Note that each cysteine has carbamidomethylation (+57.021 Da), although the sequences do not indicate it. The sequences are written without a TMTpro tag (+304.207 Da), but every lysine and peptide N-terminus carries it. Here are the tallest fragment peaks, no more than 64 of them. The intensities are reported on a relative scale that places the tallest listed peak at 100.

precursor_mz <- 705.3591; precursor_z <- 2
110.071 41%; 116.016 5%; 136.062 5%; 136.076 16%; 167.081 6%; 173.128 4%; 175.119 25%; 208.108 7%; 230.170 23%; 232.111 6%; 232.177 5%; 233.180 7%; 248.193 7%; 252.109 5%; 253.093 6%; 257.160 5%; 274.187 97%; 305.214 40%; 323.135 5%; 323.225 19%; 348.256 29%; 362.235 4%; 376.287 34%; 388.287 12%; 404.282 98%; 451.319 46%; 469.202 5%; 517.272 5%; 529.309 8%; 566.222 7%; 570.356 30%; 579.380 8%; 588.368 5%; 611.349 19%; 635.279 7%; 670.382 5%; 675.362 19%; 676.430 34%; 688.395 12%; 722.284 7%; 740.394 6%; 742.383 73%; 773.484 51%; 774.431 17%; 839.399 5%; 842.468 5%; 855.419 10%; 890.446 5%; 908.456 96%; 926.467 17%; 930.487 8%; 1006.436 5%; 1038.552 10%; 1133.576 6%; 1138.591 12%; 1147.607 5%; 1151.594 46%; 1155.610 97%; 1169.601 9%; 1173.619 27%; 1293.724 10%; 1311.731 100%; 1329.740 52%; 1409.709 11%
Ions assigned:
ion	m/z
y1	175.119
y2-NH3	257.160
y2	274.187
whole tag	305.214
a1	376.287
b1	404.282
int PQGAD	469.202
y5	517.272
b3-H3PO4	570.356
y7	742.383
y9-H3PO4	908.456
y9	1006.436
b8-H3PO4	1038.552
precursor	1409.709
ID: VPS[+79.9663]PQGADVR [confident]
PTMs: phosphorylation on S3
Formula: C51[13C]7H98N15[15N]2O21P
Monoisotopic mass: 1408.7036 Da
Precursor error: +0.0 ppm
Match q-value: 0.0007
Protein: Serine/threonine-protein kinase (Ulk1, D3ZMG0)
Residues: 525-534
Protein's organism: Rattus norvegicus
Residues the ladder does not order: P2-S3, P4-Q5, G6-D8

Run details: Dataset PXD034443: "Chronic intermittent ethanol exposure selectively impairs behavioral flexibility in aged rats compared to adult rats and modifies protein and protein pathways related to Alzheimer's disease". The sample under study is from Rattus norvegicus. Conditions of this sample: material: hippocampus; time: aged (70 weeks old at start); extract: phosphopeptide enrichment; tmt mix: ethanol gavage and water gavage rats; fraction: 5. Digest: trypsin. Instrument = Q Exactive HF.